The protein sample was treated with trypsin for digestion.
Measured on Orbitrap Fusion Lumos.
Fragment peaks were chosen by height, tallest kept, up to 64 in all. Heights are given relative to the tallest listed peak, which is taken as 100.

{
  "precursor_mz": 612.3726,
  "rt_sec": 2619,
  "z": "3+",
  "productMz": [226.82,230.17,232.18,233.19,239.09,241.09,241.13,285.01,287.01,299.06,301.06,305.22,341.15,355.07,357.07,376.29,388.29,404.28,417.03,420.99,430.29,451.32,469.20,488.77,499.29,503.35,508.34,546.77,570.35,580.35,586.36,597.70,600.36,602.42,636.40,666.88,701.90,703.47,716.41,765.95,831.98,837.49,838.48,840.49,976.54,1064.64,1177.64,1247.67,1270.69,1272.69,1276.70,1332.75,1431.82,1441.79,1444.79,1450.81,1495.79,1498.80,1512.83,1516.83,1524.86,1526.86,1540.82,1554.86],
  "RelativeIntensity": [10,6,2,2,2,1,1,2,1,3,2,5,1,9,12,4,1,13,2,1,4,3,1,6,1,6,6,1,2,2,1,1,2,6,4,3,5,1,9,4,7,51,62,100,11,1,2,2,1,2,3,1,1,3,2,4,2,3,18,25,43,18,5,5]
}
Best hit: (+304.21)-VVVTRPGGEQGK(+304.21)
Confidence: 99%
Modifications: a TMTpro tag on the N-terminus and a TMTpro tag on K12 | Theoretical neutral mass: 1834.0922 Da | Error: +2.1 ppm | Measured neutral mass: 1834.096 Da
Peak labels:
305.22  cleaved tag
376.29  a1
404.28  b1
430.29  b5^2+
451.32  y1
488.77  y7^2+
503.35  b2
508.34  y2
600.36  b9^2+
602.42  b3
636.40  y3
666.88  y10^2+
703.47  b4
716.41  y11^2+
976.54  y7
1332.75  y10
1431.82  y11